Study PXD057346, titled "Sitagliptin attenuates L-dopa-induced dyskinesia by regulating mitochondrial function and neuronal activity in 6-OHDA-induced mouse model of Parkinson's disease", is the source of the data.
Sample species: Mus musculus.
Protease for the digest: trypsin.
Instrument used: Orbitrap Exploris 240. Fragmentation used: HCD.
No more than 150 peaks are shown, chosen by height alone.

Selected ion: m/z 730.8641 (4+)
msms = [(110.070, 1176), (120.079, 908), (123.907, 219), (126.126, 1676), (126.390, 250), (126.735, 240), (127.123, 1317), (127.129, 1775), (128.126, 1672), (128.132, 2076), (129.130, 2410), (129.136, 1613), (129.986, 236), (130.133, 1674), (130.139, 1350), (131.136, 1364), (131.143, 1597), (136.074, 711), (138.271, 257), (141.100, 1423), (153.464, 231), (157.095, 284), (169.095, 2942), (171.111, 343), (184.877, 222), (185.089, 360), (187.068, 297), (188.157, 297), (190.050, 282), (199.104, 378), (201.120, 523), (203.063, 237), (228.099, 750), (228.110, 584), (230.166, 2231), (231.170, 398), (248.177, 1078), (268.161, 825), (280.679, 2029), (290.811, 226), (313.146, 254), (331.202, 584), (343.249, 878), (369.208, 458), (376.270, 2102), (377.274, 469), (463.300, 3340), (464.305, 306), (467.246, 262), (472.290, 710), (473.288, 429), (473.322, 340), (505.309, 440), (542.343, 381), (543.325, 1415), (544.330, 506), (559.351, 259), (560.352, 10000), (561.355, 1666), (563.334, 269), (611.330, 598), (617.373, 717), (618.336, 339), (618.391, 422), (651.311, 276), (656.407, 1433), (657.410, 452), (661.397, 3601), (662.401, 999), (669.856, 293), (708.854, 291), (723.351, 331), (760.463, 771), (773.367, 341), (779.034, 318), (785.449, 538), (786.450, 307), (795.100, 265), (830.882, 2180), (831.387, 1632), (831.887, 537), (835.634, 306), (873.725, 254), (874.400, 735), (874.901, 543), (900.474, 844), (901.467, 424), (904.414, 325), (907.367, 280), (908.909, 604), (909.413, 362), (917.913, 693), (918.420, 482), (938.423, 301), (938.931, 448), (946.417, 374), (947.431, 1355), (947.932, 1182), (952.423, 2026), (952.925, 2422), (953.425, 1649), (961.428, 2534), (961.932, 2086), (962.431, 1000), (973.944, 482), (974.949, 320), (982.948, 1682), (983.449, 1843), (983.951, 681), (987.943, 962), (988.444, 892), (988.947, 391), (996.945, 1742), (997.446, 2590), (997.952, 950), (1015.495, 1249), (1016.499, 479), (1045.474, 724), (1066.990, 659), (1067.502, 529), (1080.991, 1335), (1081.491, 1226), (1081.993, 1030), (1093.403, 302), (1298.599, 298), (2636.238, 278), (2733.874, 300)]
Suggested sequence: [TMT6plex]-LEAIEDDSGRETDSSSAPAVTPSK[TMT6plex]
Probability correct: 99%
Modifications: a TMT 6/10/11-plex tag on the N-terminus and a TMT 6/10/11-plex tag on K24 | Chemical formula: C116[13C]8H204N30[15N]2O48 | Calculated mass: 2919.4715 Da | Matched intensity: 78% | Backbone bonds with an ion: 19 of 23 | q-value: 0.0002 | Neutral mass: 2919.427 Da | Residues whose order the peaks leave open: S8-T12
Explained peaks: tag reporter 126.126; tag reporter 127.123; tag reporter 127.129; tag reporter 128.126; tag reporter 128.132; tag reporter 129.130; tag reporter 129.136; tag reporter 130.133; tag reporter 130.139; tag reporter 131.136; tag reporter 131.143; int(AP-CO) 141.100; int(PS-CO) 157.095; int(AP) 169.095; int(AV) 171.111; int(PS) 185.089; int(TP) 199.104; int(VT) 201.120; int(DS) 203.063; tag ion 230.166; tag ion isotope 231.170; int(PAV) 268.161; y3++ 280.679; y4++ 331.202; b1 343.249; int(PAVT) 369.208; y1 376.270; y1 isotope 377.274; y2 463.300; y2 isotope 464.305; b2 472.290; y3-H2O 542.343; b3 543.325; b3 isotope 544.330; y3 560.352; y3 isotope 561.355; b4 656.407; b4 isotope 657.410; y4 661.397; y4 isotope 662.401; y5 760.463; b12++ 773.367; b5 785.449; b5 isotope 786.450; b13++ 830.882; b13++ isotope 831.387; b13++ 2nd isotope 831.887; b14++ 874.400; b14++ isotope 874.901; b6 900.474; b15-H2O++ 908.909; b15-H2O++ isotope 909.413; b15++ 917.913; b15++ isotope 918.420; b16-H2O++ 952.423; b16-H2O++ isotope 952.925; b16-H2O++ 2nd isotope 953.425; b16++ 961.428; b16++ isotope 961.932; b16++ 2nd isotope 962.431; b17-H2O++ 987.943; b17-H2O++ isotope 988.444; b17-H2O++ 2nd isotope 988.947; b17++ 996.945; b17++ isotope 997.446; b17++ 2nd isotope 997.952; b7 1015.495; b7 isotope 1016.499; b18++ 1045.474; b19++ 1080.991; b19++ isotope 1081.491; b19++ 2nd isotope 1081.993